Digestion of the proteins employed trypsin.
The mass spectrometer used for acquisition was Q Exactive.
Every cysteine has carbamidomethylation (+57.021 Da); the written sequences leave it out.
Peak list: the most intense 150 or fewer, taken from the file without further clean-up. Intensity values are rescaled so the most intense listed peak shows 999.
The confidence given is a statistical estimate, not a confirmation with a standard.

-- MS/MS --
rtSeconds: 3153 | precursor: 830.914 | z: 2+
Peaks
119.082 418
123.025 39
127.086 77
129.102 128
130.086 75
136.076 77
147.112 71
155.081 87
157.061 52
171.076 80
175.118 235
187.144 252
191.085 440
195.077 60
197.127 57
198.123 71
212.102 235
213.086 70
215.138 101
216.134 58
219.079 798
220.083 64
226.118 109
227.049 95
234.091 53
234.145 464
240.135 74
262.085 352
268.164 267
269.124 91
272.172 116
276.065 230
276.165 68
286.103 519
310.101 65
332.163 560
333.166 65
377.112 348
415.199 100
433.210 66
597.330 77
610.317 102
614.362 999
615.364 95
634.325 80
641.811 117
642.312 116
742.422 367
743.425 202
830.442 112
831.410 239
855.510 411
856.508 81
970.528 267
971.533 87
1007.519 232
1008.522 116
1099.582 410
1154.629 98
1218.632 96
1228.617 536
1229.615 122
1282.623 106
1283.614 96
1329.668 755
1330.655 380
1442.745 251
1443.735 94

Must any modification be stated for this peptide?
Yes. Mods: oxidation on M1.

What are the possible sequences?
1) M[+15.9949]ALTEEDIQPQLTR - 99%

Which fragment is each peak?
614.362 y5, 219.079 b2, 1329.668 y11, 332.163 b3, 1228.617 y10, 191.085 a2, 855.510 y7, 1099.582 y9, 742.422 y6, 970.528 y8, 268.164 b3-CH4SO, 187.144 internal LT-CO, 1442.745 y12, 175.118 y1, 743.425 y6 13C, 1229.615 y10 13C, 226.118 internal QP, 215.138 internal LT, 415.199 b4-H2O, 615.364 y5 13C, 971.533 y8 13C, 155.081 b2-CH4SO, 856.508 y7 13C, 597.330 y5-NH3, 198.123 internal QP-CO, 276.165 y2, 433.210 b4, 333.166 b3 13C, 220.083 b2 13C, 197.127 internal LT-H2O

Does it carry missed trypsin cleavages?
No.